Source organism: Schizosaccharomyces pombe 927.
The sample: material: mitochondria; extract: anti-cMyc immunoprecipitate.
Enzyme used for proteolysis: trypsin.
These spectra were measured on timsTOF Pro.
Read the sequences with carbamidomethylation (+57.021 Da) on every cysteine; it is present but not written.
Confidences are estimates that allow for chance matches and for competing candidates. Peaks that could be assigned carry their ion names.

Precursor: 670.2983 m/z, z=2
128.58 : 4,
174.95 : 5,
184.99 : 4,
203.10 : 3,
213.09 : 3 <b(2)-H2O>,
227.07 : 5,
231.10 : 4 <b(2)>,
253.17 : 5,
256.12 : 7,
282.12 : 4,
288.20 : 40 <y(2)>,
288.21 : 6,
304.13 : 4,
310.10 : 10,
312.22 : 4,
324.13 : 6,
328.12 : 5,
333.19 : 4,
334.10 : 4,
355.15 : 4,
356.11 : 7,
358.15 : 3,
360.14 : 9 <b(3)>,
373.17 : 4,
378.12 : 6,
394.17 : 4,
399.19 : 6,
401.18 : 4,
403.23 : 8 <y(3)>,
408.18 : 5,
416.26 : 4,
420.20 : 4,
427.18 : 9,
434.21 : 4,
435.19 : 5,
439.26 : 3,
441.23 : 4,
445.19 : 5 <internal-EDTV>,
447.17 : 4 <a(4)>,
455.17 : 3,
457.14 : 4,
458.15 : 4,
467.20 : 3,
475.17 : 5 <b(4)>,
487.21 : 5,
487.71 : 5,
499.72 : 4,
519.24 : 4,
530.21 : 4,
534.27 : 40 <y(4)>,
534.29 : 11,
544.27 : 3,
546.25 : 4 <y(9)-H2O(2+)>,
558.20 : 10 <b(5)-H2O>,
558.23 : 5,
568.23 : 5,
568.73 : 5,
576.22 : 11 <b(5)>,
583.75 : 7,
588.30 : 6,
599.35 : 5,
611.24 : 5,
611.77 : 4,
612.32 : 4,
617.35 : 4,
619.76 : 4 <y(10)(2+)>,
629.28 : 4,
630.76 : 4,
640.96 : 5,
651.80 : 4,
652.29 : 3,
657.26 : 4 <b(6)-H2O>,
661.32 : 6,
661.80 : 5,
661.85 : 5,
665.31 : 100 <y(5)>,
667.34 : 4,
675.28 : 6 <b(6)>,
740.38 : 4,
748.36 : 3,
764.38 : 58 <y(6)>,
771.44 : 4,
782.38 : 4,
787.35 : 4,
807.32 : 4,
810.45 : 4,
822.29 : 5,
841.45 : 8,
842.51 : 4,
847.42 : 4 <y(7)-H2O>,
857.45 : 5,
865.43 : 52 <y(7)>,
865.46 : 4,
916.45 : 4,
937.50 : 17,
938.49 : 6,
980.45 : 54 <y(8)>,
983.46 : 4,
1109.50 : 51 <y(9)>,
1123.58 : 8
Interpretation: TEEDTVMMDLR
Assignment confidence: near certain, 99%
Monoisotopic mass: 1338.5796 Da
Mass error: +1.9 ppm
Share of listed intensity explained: 55%
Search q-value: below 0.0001
Source protein: Uncharacterized protein PYUK71.03c (SPAPYUK71.03c, Q9UT00)
Location: 285-295
Species: Schizosaccharomyces pombe
Neutral mass: 1338.582 Da
Residues whose order the peaks leave open: L10-R11